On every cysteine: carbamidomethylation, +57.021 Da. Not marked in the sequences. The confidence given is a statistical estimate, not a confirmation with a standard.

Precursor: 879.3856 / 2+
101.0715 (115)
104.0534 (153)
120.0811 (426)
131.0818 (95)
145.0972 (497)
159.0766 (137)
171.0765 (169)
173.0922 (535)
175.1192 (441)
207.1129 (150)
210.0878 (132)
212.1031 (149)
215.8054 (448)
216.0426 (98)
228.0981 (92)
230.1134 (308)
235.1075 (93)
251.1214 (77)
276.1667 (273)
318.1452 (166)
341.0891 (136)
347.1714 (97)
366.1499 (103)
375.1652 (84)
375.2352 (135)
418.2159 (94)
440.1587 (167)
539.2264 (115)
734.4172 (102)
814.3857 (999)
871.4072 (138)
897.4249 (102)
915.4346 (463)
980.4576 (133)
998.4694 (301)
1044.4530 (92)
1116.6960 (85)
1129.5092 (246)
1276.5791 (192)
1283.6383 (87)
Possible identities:
* TAGTSFMM[Oxidation]TPY[Phospho]VVTR | low, 50%
* TAGTSFM[Oxidation]MTPY[Phospho]VVTR | low, 45%
Too few site-determining ions to place the modification firmly.
Peak identities (best match): 104.0534 (Imm-M) | 120.0811 (Imm-F) | 131.0818 (internal GT-CO) | 145.0972 (a2) | 159.0766 (internal GT) | 173.0922 (b2) | 175.1192 (y1) | 207.1129 (internal SF-CO) | 212.1031 (b3-H2O) | 216.0426 (Imm-Y(ph)) | 230.1134 (b3) | 235.1075 (internal SF) | 276.1667 (y2) | 341.0891 (internal PY[Phospho]) | 366.1499 (internal SFM) | 375.2352 (y3) | 440.1587 (internal PY[Phospho]V) | 539.2264 (internal PY[Phospho]VV) | 814.3857 (y6) | 897.4249 (y7-H2O) | 915.4346 (y7) | 998.4694 (y8-CH4SO) | 1044.4530 (y8-H2O) | 1129.5092 (y9-CH4SO) | 1276.5791 (y10-CH4SO)

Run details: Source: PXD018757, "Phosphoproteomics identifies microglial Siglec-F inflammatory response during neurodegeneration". Sample species: Mus musculus. Conditions of this sample: method: TMT labelled, phosphopeptide enrichment, LC-MS/MS; extract: phosphotyrosine enrichment. Peptides were generated by digestion with trypsin. Peptide fragmentation: HCD.